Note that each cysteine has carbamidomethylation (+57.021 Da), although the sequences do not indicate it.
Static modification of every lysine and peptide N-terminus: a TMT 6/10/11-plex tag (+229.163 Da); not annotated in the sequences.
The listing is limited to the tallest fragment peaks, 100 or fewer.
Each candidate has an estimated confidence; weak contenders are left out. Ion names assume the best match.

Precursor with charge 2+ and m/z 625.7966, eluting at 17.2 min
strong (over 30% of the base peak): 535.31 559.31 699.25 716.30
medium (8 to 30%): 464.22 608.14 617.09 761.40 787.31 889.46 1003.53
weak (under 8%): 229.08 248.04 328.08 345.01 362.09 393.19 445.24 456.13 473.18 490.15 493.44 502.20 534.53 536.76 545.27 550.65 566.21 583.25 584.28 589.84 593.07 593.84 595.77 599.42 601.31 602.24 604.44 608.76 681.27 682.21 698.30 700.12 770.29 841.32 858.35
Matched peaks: 248.04 (y2 +ND), 362.09 (y3 +N), 490.15 (y4 +Q), 716.30 (y6 +PE), 787.31 (y7 +A), 858.35 (y8 +A), 393.19 (b1 +Y), 464.22 (b2 +A), 535.31 (b3 +A), 761.40 (b5 +PE), 889.46 (b6 +Q), 1003.53 (b7 +N), 345.01 (y3-NH3), 473.18 (y4-NH3), 698.30 (y6-H2O), 699.25 (y6-NH3), 770.29 (y7-NH3), 604.44 (a4), 617.09 (precursor-H2O 2+), 700.12 (y6-NH3 M+1)
ID: YAAPEQNND - 0.99
Modified residues: only the fixed ones; Chemical formula: C50[13C]4H80N13[15N]O20; Backbone bonds with an ion: 6 of 8; Protein: WD repeat-containing protein 36 (WDR36, Q8NI36); Species: Homo sapiens; Peptide ends: one end was not made by the enzyme

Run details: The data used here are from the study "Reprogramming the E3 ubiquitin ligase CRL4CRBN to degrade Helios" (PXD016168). Sample source (organism): Homo sapiens. Experimental condition: run type: fraction series; strain: Jurkat; material: cells; health: T-cell acute lymphoblastic leukemia cell line; time: 4 hours; tmt channels: vehicle (DMSO) x3, ALV1 1 µM, ALV2 1 µM; fraction: 1. Digestion: trypsin. How were the spectra acquired? On Orbitrap Fusion Lumos, using CID. Fragment masses are of low resolution, good to about 0.5 m/z.